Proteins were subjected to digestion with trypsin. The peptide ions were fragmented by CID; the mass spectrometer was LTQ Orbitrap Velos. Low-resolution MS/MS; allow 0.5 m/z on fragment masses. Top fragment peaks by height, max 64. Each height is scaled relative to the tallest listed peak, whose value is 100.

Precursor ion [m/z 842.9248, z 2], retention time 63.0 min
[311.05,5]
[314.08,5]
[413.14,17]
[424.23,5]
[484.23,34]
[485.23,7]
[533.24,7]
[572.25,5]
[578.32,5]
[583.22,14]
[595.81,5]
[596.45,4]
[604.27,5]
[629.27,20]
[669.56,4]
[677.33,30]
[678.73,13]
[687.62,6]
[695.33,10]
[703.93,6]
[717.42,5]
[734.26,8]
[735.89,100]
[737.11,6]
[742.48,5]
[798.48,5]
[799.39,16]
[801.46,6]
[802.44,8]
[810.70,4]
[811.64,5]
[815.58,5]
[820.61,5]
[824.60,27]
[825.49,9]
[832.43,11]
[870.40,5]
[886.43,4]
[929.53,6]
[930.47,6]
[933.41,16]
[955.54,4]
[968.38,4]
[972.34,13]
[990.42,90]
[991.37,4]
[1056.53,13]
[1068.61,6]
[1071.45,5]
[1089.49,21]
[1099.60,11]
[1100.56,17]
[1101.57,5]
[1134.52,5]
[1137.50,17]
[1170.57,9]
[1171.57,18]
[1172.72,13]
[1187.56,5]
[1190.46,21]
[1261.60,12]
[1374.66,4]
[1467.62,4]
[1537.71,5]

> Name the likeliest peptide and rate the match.
FYIATVGTDLADAEAK
Assignment confidence: 0.99
Competing matches: nothing close

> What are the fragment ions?
y(5)+ 533.24; y(6)+ 604.27; y(7)+ 717.42; y(8)+ 832.43; y(9)+ 933.41; y(10)+ 990.42; y(11)+ 1089.49; y(12)+ 1190.46; y(12)++ 595.81; y(13)+ 1261.60; y(14)+ 1374.66; y(15)+ 1537.71; b(2)+ 311.05; b(3)+ 424.23; b(6)+ 695.33; b(9)+ 968.38; b(14)+ 1467.62; y(10)-H2O+ 972.34; y(11)-H2O+ 1071.45; b(5)-H2O+ 578.32; b(6)-H2O+ 677.33; b(7)-H2O+ 734.26; b(11)-H2O+ 1134.52; y(10)+ iso1 991.37

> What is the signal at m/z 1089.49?
The peak at m/z 1089.49 is assigned to y(11)+, which represents the last 11 residues (VGTDLADAEAK), charge 1+.

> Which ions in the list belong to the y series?
y5, y6, y7, y8, y9, y10, y11, y12, y13, y14 and y15.